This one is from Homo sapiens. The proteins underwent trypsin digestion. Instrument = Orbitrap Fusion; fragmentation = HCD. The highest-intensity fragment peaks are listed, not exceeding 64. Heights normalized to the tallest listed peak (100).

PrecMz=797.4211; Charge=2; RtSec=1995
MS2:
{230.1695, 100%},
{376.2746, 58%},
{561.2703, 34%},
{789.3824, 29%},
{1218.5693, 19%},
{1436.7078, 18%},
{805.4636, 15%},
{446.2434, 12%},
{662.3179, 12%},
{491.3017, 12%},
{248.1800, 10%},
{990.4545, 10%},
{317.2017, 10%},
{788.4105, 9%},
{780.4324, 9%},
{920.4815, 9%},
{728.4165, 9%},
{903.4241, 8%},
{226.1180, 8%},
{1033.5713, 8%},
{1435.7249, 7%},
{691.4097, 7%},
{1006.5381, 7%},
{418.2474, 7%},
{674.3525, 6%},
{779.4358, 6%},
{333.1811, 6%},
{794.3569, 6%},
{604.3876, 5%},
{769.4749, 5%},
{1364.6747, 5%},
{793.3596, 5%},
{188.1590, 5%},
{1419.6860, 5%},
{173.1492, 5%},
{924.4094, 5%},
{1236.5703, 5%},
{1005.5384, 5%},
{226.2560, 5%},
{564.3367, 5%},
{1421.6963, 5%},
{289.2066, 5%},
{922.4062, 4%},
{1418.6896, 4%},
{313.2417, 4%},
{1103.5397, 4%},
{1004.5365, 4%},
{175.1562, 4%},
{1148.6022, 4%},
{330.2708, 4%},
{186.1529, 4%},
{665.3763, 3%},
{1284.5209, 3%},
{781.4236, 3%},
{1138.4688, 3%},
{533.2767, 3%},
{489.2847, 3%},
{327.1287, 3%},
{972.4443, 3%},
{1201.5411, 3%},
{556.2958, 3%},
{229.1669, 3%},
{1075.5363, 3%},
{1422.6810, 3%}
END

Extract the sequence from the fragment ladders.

The precursor at m/z 797.4211, charge 2+, has a neutral mass of 1592.828 Da.

y ions read from the C-terminal end; the starting point is water plus a proton (19.018):
y1 376.2746: +357.2568 = K(+229.16)
y2 491.3017: +115.0271 = D
y3 604.3876: +113.0859 = L/I
y5 805.4636: +201.0760 = tentatively N + S, order unknown
y6 920.4815: +115.0179 = D
y7 1033.5713: +113.0898 = L/I
y8 1148.6022: +115.0309 = D
Subtract the last y ion from the whole peptide (MH+): 445.23 = tentatively D + T, or E + S, after taking off the terminal +229.16, order unknown

The b series goes from the N-terminus, and its starting value is a proton (1.007):
b1 317.2017: +316.1944 = S with the terminal +229.16
b2 446.2434: +129.0417 = E
b3 561.2703: +115.0269 = D
b4 674.3525: +113.0822 = L/I
b5 789.3824: +115.0299 = D
b6 903.4241: +114.0417 = N
b7 990.4545: +87.0304 = S
b8 1103.5397: +113.0852 = L/I
b9 1218.5693: +115.0296 = D
Interval from the last b ion to the full peptide (MH+ less H2O): 357.26 = K(+229.16)

Assigned peptide [+229.1629]-SEDLDNSIDK[+229.1629], theoretical mass 1592.830 Da. The masses do not tell L from I, so that choice is not read from the ladders.

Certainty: 99%
Interpreted peaks:
* 376.2746 = y1
* 491.3017 = y2
* 604.3876 = y3
* 805.4636 = y5
* 920.4815 = y6
* 1033.5713 = y7
* 1148.6022 = y8
* 317.2017 = b1
* 446.2434 = b2
* 561.2703 = b3
* 674.3525 = b4
* 789.3824 = b5
* 903.4241 = b6
* 990.4545 = b7
* 1103.5397 = b8
* 1218.5693 = b9
* 972.4443 = b7-18
* 1201.5411 = b9-17
* 289.2066 = a1
* 418.2474 = a2
* 533.2767 = a3
* 788.4105 = precursor-18^2
* 230.1695 = cleaved tag